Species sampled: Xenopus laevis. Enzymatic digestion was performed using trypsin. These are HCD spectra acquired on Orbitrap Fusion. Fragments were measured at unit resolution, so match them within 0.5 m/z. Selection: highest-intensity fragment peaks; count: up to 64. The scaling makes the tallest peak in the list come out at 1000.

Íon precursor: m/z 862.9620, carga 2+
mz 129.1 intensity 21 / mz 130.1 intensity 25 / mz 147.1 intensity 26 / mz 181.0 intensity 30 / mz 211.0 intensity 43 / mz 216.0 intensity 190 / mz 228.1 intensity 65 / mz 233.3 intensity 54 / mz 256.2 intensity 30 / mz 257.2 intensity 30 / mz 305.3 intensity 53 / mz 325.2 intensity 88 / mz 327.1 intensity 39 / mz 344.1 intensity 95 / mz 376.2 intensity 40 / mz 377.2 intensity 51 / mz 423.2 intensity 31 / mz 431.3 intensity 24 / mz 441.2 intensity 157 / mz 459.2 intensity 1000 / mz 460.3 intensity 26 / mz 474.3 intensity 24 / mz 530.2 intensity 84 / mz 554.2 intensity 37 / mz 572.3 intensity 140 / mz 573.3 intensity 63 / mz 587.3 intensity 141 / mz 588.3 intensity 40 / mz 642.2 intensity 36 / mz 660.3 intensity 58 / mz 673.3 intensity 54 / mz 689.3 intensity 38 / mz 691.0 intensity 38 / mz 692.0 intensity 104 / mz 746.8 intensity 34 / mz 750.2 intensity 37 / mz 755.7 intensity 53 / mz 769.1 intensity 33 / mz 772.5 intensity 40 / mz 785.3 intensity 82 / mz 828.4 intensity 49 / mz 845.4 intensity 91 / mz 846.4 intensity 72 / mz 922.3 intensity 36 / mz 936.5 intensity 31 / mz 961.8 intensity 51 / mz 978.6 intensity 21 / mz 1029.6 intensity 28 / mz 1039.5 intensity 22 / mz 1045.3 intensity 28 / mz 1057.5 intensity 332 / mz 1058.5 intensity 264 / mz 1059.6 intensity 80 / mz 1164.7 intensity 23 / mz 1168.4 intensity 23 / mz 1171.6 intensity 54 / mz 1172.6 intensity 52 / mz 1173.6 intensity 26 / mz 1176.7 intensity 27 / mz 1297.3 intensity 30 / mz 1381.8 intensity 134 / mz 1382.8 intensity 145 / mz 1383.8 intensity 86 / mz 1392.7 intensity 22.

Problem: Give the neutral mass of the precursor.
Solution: Evaluating 2 × (m/z − 1.00728) gives 1723.909 Da.

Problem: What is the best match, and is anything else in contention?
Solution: {"SQQPLNPSTVTPVASAK": "99%"}

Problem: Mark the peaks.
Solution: 1057.5 is y11 | 1058.5 is y11 M+1 | 216.0 is b2 | 441.2 is b4 | 1382.8 is y14 M+1 | 572.3 is y6 | 1381.8 is y14 | 344.1 is b3 | 573.3 is y6 M+1 | 673.3 is y7 | 1171.6 is y12 | 772.5 is y8 | 376.2 is y4 | 327.1 is b3-NH3 | 423.2 is b4-H2O | 936.5 is b9-NH3 | 147.1 is y1 | 130.1 is y1-NH3 | 1392.7 is a14 | 1039.5 is y11-H2O | 129.1 is y1-H2O

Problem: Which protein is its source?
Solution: SCY1-like protein 2 isoform X1 (scyl2.L, A0A8J1MK90), residues 749 to 765 (shared; other genes: 1).

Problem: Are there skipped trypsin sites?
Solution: Missed cleavages: none.

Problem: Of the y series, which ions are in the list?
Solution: y1, y4, y6, y7, y8, y11, y12 and y14.

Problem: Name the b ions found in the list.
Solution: b2, b3 and b4.